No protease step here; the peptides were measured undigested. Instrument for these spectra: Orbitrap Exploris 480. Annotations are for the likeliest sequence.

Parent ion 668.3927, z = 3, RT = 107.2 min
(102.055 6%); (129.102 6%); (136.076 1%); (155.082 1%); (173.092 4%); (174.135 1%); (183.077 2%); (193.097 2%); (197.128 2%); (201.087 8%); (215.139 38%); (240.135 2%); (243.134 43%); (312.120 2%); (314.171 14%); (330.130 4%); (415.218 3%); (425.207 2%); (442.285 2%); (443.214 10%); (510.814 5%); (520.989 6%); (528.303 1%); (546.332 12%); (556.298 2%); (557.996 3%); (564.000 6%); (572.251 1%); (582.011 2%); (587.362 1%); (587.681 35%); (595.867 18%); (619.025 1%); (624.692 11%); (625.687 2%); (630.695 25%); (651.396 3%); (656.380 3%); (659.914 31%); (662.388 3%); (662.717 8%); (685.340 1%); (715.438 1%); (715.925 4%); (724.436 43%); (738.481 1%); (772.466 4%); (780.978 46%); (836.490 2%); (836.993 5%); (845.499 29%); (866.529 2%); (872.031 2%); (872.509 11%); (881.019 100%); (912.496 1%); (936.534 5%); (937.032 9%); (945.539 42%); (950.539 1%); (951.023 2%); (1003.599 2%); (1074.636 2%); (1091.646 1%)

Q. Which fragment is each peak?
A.
y1 +R-(amid) 174.14
y7^2 442.29
y8^2 +H 510.81
y9^2 +A 546.33
y10^2 +V 595.87
y11^2 +K 659.91
y12^2 +E 724.44
y13^2 +L 780.98
y14^2 +E 845.50
y14^3 564.00
y15^2 +A 881.02
y15^3 587.68
y16^2 +E 945.54
y16^3 630.70
b2 +IE 243.13
b3 +A 314.17
b4 +E 443.21
b5 +L 556.30
b6 +E 685.34
y6-NH3 738.48
y7-NH3 866.53
y8-NH3 1003.60
y9-NH3 1074.64
y11-NH3^2 651.40
y12-NH3^2 715.93
y13-NH3^2 772.47
y14-H2O^2 836.49
y14-NH3^2 836.99
y15-NH3^2 872.51
y16-H2O^2 936.53
y16-NH3^2 937.03
b4-H2O 425.21
a2 215.14
a4 415.22
a5 528.30
parent-H2O^3 662.39
parent-NH3^3 662.72
EA-CO internal 173.09
EA-H2O internal 183.08
EA internal 201.09
EAE-H2O internal 312.12
EAE internal 330.13
imm(E) 102.06

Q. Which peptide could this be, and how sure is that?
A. IEAELEKVAHQLQALRR-(amid)
Reliability: confident
Runners-up: none